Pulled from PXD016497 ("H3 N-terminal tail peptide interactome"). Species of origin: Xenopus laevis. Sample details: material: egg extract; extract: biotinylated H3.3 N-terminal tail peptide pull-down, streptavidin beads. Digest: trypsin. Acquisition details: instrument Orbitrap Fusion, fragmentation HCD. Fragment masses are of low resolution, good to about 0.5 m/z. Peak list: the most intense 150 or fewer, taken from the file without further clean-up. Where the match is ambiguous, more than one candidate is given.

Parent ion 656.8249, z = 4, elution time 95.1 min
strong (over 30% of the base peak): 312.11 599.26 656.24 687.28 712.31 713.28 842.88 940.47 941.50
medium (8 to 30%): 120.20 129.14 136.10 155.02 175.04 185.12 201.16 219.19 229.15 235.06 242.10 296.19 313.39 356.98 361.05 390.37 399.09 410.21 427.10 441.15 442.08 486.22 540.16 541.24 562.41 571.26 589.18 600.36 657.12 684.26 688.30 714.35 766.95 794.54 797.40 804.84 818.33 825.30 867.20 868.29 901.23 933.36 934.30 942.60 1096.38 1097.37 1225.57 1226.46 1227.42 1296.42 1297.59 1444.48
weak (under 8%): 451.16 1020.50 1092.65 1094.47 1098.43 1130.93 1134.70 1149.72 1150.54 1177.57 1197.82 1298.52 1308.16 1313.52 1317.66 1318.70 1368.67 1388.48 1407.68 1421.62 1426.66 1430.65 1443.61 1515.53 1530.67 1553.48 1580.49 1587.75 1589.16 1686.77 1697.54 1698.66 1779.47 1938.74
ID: ERISLLLDPGSFAEYDMFVEHR 0.95
Monoisotopic mass: 2623.2741 Da | Backbone bonds with an ion: 18 of 21 | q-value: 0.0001 | Measured neutral mass: 2623.270 Da | Order taken from the database: E1-I3, A13-E14
What each peak is: 712.31 (b6), 940.47 (b8), 599.26 (b5), 842.88 (y14^2), 941.50 (b8 iso1), 713.28 (b6 iso1), 312.11 (y2), 687.28 (y5), 540.16 (y4), 933.36 (y7), 562.41 (y14^3), 818.33 (y6), 1096.38 (y8), 600.36 (b5 iso1), 441.15 (y3), 825.30 (b7), 571.26 (a5), 934.30 (y7 iso1), 1097.37 (y8 iso1), 175.04 (y1), 1296.42 (y10), 1297.59 (y10 iso1), 794.54 (y13^2), 136.10 (Y immonium), 356.98 (b6^2), 1225.57 (b21^2 or y9), 486.22 (b4), 399.09 (b3), 1530.67 (y12), 1443.61 (y11), 1094.47 (b10), 1092.65 (b19^2), 1020.50 (b9-NH3), 1587.75 (y13)